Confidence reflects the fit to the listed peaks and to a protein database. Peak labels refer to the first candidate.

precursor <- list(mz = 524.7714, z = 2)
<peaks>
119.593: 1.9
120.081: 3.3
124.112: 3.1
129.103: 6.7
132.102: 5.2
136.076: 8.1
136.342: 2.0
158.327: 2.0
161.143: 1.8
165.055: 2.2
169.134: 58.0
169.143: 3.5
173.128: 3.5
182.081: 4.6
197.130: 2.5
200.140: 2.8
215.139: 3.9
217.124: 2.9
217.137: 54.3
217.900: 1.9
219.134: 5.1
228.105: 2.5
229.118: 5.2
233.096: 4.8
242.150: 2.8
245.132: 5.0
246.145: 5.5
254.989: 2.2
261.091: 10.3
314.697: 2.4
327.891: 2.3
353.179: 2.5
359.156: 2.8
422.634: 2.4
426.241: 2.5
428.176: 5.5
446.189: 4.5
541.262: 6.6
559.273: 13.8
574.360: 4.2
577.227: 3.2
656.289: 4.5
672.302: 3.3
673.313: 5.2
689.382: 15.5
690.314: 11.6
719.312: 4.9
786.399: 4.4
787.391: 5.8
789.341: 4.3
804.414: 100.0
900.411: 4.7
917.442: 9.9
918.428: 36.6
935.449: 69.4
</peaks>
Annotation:
y1+ +I	132.102
y2+ +N	246.145
y5+ +KSL	574.360
y6+ +D	689.382
y7+ +D	804.414
y8+ +M	935.449
b2+ +IM	245.132
b6+	690.314
b8+ +LN	917.442
y2-NH3+	229.118
y7-H2O+	786.399
y7-NH3+	787.391
y8-NH3+	918.428
b6-H2O+	672.302
b8-NH3+	900.411
a2+	217.137
internal DDK	359.156
internal DDKS	446.189
Matches:
* IMDDKSLNI (high, 99%)
PTMs: none; Chemical formula: C44H77N11O16S; Calculated mass: 1047.5270 Da; Precursor mass error: +1.1 ppm; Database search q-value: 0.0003; From protein: Ras GTPase-activating-like protein IQGAP1 (IQGAP1, P46940); Position in protein: 1079-1087

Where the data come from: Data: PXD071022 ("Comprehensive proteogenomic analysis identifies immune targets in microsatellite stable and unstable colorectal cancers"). organism=Homo sapiens. Sample details: material: primary tumor tissue (large intestine); clinical group: mucinous adenocarcinoma; extract: HLA class I peptides (W6/32 immunoprecipitation). Which protease was used? None; the peptides were measured undigested. Measurements were performed with Orbitrap Ascend as the instrument.